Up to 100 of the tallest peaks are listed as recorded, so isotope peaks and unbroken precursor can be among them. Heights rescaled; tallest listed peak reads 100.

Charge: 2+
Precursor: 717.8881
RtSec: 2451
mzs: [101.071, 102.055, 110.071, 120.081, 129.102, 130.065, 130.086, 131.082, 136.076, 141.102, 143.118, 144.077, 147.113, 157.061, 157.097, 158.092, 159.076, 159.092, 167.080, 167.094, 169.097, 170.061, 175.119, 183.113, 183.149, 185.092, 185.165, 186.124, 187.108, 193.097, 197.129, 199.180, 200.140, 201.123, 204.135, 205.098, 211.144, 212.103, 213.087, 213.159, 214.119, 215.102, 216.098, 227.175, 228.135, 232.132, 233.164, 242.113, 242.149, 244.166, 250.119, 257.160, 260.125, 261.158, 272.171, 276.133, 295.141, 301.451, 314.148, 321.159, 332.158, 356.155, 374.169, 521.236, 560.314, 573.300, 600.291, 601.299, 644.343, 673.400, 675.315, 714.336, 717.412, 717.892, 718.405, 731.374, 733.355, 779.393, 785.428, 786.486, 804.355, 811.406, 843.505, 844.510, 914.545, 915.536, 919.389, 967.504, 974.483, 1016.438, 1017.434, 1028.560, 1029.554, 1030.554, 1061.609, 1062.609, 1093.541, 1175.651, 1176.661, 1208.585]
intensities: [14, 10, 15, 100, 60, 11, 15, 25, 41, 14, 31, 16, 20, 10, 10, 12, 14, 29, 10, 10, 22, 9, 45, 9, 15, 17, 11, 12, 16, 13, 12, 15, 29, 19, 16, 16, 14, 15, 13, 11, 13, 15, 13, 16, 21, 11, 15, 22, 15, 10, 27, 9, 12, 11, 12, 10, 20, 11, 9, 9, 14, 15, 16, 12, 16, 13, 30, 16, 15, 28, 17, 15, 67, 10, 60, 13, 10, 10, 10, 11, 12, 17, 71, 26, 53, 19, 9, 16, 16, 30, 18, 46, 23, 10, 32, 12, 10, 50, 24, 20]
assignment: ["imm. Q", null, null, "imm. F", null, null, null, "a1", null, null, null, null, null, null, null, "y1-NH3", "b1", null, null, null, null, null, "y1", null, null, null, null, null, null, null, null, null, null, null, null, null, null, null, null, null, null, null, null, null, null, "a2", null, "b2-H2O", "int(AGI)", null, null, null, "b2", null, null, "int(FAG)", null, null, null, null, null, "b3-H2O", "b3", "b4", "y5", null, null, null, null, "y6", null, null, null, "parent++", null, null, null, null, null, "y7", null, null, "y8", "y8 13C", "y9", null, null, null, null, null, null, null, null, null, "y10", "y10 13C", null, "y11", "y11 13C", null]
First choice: (+57.02)-TTNFAGILSQGLR - 85%
PTMs: carbamidomethylation on the N-terminus | Molecular formula: C62H103N19O20 | Theoretical neutral mass: 1433.7627 Da | Mass error: -0.7 ppm | From protein: Poly [ADP-ribose] polymerase (PARP1, A0A3Q2HCI1) | Protein's organism: Equus caballus | Measured neutral mass: 1433.762 Da

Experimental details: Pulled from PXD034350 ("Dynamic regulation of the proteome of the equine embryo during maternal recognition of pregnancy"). The sample comes from Equus caballus. Conditions of this sample: material: embryo (conceptus). Peptides were produced with trypsin as the protease. Data were collected with HCD fragmentation on Q Exactive HF.